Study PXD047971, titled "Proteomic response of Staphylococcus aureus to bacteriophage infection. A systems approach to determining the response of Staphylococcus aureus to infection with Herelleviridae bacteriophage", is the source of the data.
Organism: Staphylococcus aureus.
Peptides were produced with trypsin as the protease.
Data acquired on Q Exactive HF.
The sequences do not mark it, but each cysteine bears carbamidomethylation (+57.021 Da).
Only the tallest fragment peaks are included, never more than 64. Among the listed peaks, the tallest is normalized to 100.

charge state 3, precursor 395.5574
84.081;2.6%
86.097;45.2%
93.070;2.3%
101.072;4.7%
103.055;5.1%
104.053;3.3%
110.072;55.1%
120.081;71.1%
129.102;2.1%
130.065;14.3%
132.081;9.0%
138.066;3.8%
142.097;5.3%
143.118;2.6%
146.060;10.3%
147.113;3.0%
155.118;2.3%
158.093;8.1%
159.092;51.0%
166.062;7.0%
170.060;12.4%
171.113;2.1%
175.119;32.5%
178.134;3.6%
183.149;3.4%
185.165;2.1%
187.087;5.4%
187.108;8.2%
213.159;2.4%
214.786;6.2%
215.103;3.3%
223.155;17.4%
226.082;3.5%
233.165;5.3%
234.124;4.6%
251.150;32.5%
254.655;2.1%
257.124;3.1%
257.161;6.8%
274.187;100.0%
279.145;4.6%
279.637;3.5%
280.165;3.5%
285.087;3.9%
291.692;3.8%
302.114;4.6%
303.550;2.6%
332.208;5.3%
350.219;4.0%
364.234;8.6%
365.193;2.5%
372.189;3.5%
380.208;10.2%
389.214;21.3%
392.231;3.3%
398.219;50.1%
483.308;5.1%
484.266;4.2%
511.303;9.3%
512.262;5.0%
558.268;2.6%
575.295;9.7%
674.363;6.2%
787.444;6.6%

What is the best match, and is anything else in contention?
FIHLVWDVR
How sure: 99%

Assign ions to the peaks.
y2 = 274.187, immonium F = 120.081, immonium H = 110.072, immonium W = 159.092, b3 = 398.219, immonium L/I = 86.097, internal IH = 251.150, y1 = 175.119, y3 = 389.214, internal IH-CO = 223.155, b3-H2O = 380.208, y4 = 575.295, b4 = 511.303, internal IHL = 364.234, internal DV-CO = 187.108, y1-NH3 = 158.093, y2-NH3 = 257.161, y6 = 787.444, y5 = 674.363, a2 = 233.165, a4 = 483.308, y4-H2O²⁺ = 279.145, internal WD = 302.114, internal HLV = 350.219, y3-NH3 = 372.189, y4-NH3²⁺ = 279.637, internal DV = 215.103, y4-NH3 = 558.268, internal LV = 213.159, internal LV-CO = 185.165